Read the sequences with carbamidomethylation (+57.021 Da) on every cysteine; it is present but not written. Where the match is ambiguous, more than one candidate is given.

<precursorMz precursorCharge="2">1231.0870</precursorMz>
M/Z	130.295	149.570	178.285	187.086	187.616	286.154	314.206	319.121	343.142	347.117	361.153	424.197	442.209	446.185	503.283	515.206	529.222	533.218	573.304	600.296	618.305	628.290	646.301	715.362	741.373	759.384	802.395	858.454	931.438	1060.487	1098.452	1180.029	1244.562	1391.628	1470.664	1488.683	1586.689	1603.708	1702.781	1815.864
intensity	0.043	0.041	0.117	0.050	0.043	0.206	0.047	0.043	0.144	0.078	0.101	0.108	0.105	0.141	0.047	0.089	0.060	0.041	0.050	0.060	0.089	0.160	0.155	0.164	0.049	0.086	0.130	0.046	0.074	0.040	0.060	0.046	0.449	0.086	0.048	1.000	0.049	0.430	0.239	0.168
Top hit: VWCSIIVDPFPSEESPDNIEK, 0.99
Mods: only the fixed ones; Molecular formula: C110H165N25O37S; Cleavages seen: 15 of 20; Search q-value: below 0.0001; Source protein: Next to BRCA1 gene 1 protein (NBR1, Q14596)
Annotated peaks: y13 1488.683 | y11 1244.562 | y14 1603.708 | y15 1702.781 | b2 286.154 | y16 1815.864 | y6 715.362 | b5-H2O 628.290 | b5 646.301 | CSI-H2O internal 343.142 | b3 446.185 | y7 802.395 | CSI internal 361.153 | y5 618.305 | b4-H2O 515.206 | b6 759.384 | y12 1391.628 | WC internal 347.117 | y8 931.438 | y5-H2O 600.296 | b6-H2O 741.373 | y14-NH3 1586.689 | y13-H2O 1470.664 | y4 503.283 | SII internal 314.206 | b7 858.454 | WC-CO internal 319.121 | b4 533.218 | y9 1060.487

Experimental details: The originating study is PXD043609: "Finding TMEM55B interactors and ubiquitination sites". Taxon: Homo sapiens. Sample details: strain: U2OS; material: cells; genotype: overexpression of TMEM55B-GFP; extract: GFP immunoprecipitation, gel bands. The protein sample was treated with trypsin for digestion. How were the spectra acquired? On Orbitrap Fusion Lumos, using HCD.